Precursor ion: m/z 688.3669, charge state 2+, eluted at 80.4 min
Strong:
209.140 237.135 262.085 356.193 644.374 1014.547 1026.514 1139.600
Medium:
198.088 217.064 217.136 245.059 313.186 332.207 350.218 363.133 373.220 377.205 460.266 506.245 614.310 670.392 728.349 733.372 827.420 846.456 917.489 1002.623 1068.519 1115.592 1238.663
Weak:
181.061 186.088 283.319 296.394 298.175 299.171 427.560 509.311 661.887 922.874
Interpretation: HVIAQVNPNMPR
Chance of being right: 0.99
Next best: none found
Modifications: none
Monoisotopic mass: 1374.7190 Da
Share of listed intensity explained: 36%
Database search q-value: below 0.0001
Species: Chlorobaculum tepidum
Neutral mass: 1374.719 Da
Order taken from the database: A4-Q5, P8-R12
Identified fragments:
m/z 614.310: y5
m/z 728.349: y6
m/z 827.420: y7
m/z 1026.514: y9
m/z 1139.600: y10
m/z 1238.663: y11
m/z 237.135: b2
m/z 350.218: b3
m/z 332.207: b3-18
m/z 209.140: a2
m/z 299.171: int AQV
m/z 313.186: int IAQ
Likely interfering peptide: M[Oxidation]NTPAINLETEK [z=2] - b2 262.085, b3 363.133, y3 377.205, y4 506.245, y6 733.372, y7 846.456, y8 917.489, y9 1014.547, y10 1115.592

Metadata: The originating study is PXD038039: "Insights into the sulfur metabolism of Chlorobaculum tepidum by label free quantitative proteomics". Sample: Chlorobaculum tepidum TLS. Conditions of this sample: material: whole cell lysate; time: 40 hours post incubation. The peptides come from proteins digested with trypsin. For these spectra the fragmentation method was HCD.